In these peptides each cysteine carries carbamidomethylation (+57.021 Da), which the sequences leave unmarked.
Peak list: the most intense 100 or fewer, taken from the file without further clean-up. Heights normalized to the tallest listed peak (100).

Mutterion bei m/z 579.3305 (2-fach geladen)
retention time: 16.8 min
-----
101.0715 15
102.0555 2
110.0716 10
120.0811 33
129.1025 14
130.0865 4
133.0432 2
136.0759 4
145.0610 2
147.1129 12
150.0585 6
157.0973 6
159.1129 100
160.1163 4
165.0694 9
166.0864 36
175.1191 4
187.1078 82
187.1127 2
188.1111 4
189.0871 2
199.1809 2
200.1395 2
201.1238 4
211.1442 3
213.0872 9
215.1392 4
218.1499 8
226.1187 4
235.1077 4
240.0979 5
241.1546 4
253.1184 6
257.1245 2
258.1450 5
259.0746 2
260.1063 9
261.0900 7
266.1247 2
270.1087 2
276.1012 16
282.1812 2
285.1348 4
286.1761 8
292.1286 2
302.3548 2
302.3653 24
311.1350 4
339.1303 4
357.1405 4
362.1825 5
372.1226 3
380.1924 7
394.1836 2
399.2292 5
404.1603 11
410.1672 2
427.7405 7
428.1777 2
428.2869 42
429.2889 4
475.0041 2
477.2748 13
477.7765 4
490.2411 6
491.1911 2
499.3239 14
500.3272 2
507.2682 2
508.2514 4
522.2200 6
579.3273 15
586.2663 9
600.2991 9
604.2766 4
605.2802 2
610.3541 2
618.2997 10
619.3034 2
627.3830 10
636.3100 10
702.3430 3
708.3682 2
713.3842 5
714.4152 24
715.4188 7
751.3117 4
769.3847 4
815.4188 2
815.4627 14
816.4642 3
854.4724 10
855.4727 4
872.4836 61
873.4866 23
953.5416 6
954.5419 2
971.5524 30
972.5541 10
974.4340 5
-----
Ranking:
1) SVVGTSQAPLAK (confidence 0.99)
Elemental formula: C50H88N14O17 | Calculated monoisotopic mass: 1156.6452 Da | Precursor mass error: +1.1 ppm | Intensity explained: 62% | Observed mass: 1156.646 Da | Order taken from the database: S1-V2, P9-L10
Peak assignments: y1 at 147.1129, y2 at 218.1499, y4 at 428.2869, y5 at 499.3239, y6 at 627.3830, y7 at 714.4152, y8 at 815.4627, y9 at 872.4836, y10 at 971.5524, b2 at 187.1078, b3 at 286.1761, y1-H2O at 129.1025, y1-NH3 at 130.0865, y2-H2O at 200.1395, y2-NH3 at 201.1238, y6-NH3 at 610.3541, y8-H2O 2+ at 399.2292, y9-H2O at 854.4724, y9-H2O 2+ at 427.7405, y10-H2O at 953.5416, y10-H2O 2+ at 477.2748, a2 at 159.1129, parent 2+ at 579.3273, int VG at 157.0973, int TS at 189.0871, int PL at 211.1442, int VGT at 258.1450, int APL at 282.1812, immonium Q at 101.0715, a2 isotope at 160.1163, b2 isotope at 188.1111, y4 isotope at 429.2889, y10-H2O 2+ isotope at 477.7765, y5 isotope at 500.3272, y7 isotope at 715.4188, y8 isotope at 816.4642, y9-H2O isotope at 855.4727, y9 isotope at 873.4866, y10-H2O isotope at 954.5419, y10 isotope at 972.5541

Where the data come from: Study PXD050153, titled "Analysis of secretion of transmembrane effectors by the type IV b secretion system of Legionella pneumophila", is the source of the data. The biological source of the sample is Legionella pneumophila. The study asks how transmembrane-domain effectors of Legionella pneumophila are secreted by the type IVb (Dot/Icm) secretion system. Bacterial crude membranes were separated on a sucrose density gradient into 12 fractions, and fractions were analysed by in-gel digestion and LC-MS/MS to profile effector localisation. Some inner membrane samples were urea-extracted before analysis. The enzyme used for digestion was trypsin. Setup: Q Exactive, HCD.